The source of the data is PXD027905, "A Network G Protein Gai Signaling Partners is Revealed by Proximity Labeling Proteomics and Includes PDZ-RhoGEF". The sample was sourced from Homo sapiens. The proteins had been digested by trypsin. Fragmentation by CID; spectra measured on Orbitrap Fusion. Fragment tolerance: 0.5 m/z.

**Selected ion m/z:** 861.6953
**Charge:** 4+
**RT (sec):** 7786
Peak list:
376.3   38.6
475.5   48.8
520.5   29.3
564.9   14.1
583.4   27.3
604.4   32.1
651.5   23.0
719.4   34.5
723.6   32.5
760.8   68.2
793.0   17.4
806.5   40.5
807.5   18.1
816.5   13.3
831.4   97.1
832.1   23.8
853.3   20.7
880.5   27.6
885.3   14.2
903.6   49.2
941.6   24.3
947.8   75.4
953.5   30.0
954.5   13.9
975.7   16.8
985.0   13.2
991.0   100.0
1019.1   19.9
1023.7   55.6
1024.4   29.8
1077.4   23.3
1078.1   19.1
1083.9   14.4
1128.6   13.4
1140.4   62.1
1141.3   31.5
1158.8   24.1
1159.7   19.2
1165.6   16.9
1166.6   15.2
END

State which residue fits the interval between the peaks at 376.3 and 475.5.
Gap of 99.2 observed, consistent with residue mass 99.1 for valine (V).

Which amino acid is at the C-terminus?
Lysine (K).

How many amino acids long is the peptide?
Length: 28 residues.

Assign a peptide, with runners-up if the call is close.
[+229.1629]-PGGPLFTSAAYTAVLHHSQNPDFSDEVK[+229.1629] - 99%

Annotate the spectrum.
y1 376.3; y2 475.5; y3 604.4; y4 719.4; y5 806.5; y6 953.5; y8 1165.6; y8 2+ 583.4; y12 2+ 816.5; y14 2+ 941.6; y15 2+ 991.0; y17 2+ 1077.4; y18 2+ 1158.8; b5 651.5; b10 1128.6; b10 2+ 564.9; b17 2+ 975.7; b18 2+ 1019.1; b20 2+ 1140.4; b20 3+ 760.8; b21 3+ 793.0; b22 3+ 831.4; b23 3+ 880.5; b25 3+ 947.8; b27 3+ 1023.7; y5 M+1 807.5; y6 M+1 954.5; y8 M+1 1166.6

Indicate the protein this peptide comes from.
Dedicator of cytokinesis protein 10 (DOCK10, Q96BY6), residues 720 to 747.

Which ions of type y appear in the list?
y1, y2, y3, y4, y5, y6, y8, y12, y14, y15, y17 and y18.